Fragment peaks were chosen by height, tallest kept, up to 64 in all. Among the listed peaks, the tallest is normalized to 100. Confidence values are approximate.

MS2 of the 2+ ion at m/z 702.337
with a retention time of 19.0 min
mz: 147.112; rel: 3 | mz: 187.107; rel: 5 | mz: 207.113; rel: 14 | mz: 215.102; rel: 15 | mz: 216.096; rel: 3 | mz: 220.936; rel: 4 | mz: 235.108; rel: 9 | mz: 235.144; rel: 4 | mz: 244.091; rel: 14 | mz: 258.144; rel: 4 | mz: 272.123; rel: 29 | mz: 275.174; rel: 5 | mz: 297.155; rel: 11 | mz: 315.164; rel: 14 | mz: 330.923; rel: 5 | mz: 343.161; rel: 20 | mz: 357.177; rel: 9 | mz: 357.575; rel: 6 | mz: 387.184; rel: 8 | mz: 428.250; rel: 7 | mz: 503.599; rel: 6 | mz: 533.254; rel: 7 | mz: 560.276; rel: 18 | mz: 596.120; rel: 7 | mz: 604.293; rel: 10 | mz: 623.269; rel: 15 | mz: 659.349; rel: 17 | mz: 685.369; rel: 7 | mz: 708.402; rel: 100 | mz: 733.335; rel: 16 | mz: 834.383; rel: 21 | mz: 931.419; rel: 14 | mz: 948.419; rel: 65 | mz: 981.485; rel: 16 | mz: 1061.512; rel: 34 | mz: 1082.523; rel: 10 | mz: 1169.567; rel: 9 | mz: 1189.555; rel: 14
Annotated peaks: 147.112 (y1), 187.107 (a2), 215.102 (b2), 216.096 (int. NT), 244.091 (int. DGA), 258.144 (y2-H2O), 272.123 (b3), 315.164 (a4), 343.161 (b4), 357.177 (int. DGAI), 387.184 (y3-NH3), 533.254 (y4), 604.293 (y5), 733.335 (y6), 834.383 (y7), 948.419 (y8), 1061.512 (y9), 1189.555 (y11)
Ranking:
1) VDGAINTEAEQEK, 99%
Modified residues: none; Formula: C57H94N16O25; Calculated monoisotopic mass: 1402.6576 Da; Matched intensity: 51%; Cleavages seen: 9 of 12; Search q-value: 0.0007; Residues whose order the peaks leave open: V1-D2, E10-E12

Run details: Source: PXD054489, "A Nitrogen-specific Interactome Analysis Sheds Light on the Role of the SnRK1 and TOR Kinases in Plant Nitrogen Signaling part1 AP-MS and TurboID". Origin (species): Arabidopsis thaliana. Experimental condition: strain: PSB-D cell culture; material: cell suspension culture cells. enzyme=trypsin. The spectra were recorded on Q Exactive.